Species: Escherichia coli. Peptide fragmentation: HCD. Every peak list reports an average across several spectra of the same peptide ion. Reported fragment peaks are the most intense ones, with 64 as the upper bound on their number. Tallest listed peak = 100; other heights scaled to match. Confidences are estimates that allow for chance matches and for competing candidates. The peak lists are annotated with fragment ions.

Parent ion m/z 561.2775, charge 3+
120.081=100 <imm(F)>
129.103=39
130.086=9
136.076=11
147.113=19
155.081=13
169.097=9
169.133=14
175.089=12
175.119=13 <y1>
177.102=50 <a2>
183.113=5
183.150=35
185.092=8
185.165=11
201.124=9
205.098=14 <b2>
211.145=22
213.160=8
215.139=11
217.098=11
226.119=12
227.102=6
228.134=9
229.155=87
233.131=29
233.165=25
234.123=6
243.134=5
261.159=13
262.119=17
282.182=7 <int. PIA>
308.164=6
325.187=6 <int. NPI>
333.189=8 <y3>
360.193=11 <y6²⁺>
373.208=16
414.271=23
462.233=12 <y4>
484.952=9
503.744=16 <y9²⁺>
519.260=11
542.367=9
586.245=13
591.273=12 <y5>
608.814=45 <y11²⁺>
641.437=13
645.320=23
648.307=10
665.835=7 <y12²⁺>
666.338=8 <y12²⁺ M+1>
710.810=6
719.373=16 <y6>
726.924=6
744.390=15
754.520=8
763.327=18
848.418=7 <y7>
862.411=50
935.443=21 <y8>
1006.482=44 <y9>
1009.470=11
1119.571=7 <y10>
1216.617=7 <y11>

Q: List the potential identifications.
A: GFFNPIASEKEEGTR
Chance of being right: 0.99

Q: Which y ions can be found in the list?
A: y1, y3, y4, y5, y6, y7, y8, y9, y10, y11 and y12.

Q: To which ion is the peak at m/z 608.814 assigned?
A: Peak at m/z 608.814, assigned y11²⁺: the last 11 residues (PIASEKEEGTR), charge 2+.